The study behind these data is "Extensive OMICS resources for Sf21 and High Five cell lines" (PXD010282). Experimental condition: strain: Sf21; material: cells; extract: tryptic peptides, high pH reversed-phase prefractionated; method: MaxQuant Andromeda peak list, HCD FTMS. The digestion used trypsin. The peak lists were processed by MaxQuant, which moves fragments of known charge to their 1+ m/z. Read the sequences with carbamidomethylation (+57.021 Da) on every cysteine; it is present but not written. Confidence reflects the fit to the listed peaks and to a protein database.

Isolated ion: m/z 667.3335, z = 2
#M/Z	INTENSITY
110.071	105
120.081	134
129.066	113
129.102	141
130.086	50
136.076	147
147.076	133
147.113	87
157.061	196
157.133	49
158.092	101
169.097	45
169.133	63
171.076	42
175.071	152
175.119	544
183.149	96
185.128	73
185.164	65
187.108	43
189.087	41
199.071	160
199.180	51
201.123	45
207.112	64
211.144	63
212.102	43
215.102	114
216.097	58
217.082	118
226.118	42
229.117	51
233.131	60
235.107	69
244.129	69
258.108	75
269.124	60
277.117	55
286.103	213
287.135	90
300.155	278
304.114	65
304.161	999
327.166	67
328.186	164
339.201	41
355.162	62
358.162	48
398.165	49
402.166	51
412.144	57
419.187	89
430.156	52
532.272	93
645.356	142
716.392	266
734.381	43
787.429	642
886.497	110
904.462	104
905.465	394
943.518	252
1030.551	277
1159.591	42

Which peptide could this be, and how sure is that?
SSESGVAALLDER 0.99

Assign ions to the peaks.
147.076 is a2, 157.061 is b2-H2O, 157.133 is internal AL-CO, 158.092 is y1-NH3, 175.071 is b2, 175.119 is y1, 185.128 is internal AL, 189.087 is internal SE-CO, 199.071 is internal SE-H2O, 201.123 is internal LD-CO, 217.082 is internal SE, 226.118 is internal SGV-H2O, 229.117 is internal LD, 244.129 is internal SGV, 286.103 is b3-H2O, 287.135 is y2-NH3, 304.114 is b3, 304.161 is y2, 358.162 is internal LDE, 419.187 is y3, 430.156 is b5-H2O, 532.272 is y4, 645.356 is y5, 716.392 is y6, 787.429 is y7, 886.497 is y8, 943.518 is y9, 1030.551 is y10, 1159.591 is y11

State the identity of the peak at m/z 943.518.
m/z 943.518 is identified as y9, representing the last 9 residues (GVAALLDER), charge 1+.

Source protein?
SFRICE_001295 (SFRICE_001295, A0A2H1V996, Spodoptera frugiperda), residues 222 to 234; the same sequence is also encoded elsewhere (other genes: 1).

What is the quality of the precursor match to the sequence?
+0.2 ppm, based on a calculated m/z of 667.3333.

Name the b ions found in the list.
b2 and b3.